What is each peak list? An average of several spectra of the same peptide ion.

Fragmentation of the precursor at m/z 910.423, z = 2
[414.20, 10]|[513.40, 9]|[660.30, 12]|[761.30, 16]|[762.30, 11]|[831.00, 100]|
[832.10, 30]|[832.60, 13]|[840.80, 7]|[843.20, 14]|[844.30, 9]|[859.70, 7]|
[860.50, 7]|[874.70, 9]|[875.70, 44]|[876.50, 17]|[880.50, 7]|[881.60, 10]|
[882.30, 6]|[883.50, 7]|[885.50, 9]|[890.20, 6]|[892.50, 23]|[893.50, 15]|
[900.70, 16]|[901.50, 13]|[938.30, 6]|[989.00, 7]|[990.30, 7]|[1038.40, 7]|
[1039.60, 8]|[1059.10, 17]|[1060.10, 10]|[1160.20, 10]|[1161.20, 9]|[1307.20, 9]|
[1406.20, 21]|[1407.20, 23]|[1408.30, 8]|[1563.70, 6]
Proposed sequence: LWDVSC[+57.0215]DLLGLPMDW
Match confidence: tentative
Other candidates: none
Peak labels: 831.00 y7, 832.10 y7+i, 1059.10 y9, 761.30 b6, 1060.10 y9+i

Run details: The sample material stems from Rattus norvegicus. Peptides were fragmented with CID. The fragment scans are low resolution (about ±0.5 m/z).